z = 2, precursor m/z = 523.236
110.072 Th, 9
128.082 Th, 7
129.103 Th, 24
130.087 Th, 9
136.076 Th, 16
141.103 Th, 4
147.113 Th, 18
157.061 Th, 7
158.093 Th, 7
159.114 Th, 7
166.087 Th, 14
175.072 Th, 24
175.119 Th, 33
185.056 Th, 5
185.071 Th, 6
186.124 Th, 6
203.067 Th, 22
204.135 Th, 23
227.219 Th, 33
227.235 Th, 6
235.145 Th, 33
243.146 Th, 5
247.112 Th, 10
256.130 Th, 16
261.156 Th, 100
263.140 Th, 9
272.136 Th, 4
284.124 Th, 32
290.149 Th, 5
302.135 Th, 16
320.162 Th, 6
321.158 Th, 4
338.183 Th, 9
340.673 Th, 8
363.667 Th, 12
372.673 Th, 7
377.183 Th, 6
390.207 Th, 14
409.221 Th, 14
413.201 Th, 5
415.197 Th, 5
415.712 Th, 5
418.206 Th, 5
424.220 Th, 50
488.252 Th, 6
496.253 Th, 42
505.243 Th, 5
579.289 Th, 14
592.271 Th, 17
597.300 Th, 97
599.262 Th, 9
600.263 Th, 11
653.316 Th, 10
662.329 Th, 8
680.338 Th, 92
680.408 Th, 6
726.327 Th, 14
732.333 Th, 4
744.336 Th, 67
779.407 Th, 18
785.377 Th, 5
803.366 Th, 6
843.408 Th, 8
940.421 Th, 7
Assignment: DSVM[Oxidation]TSAYR
P(correct): 0.99
Mods: oxidation on M4
Calculated mass: 1044.4546 Da
Intensity explained: 53%
Backbone bonds with an ion: 7 of 8
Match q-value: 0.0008
From protein: Eukaryotic translation initiation factor 4E transporter isoform X1 (eif4enif1, A0AC58JRD3)
Residues: 16-24
Precursor neutral mass: 1044.457 Da
Order not shown by the fragments: D1-S2
Interpreted peaks:
Imm-Y: 136.08
y1-NH3: 158.09
a2: 175.07
y1: 175.12
b2-H2O: 185.06
b2: 203.07
int VM[Oxidation]: 247.11
b3-H2O: 284.12
y5-H2O 2+: 290.15
b3: 302.14
y2-NH3: 321.16
y2: 338.18
y6-CH4SO 2+: 340.67
y6-H2O 2+: 363.67
y6 2+: 372.67
y3: 409.22
y7-H2O 2+: 413.20
y4: 496.25
y5-H2O: 579.29
y5: 597.30
y6-CH4SO: 680.34
y6-H2O: 726.33
y6: 744.34
y7-CH4SO: 779.41
y7: 843.41

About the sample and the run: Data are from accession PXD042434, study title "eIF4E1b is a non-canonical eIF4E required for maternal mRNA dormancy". Source organism: Danio rerio. Anti-GFP agarose immunoprecipitation from oocyte or embryo lysates, on-bead tryptic digestion; nanoLC (PepMap C18, 120 min gradient) on Orbitrap Exploris 480 or Orbitrap Eclipse with FAIMS, data-dependent acquisition. Proteins were subjected to digestion with trypsin. Fragmentation mode: HCD.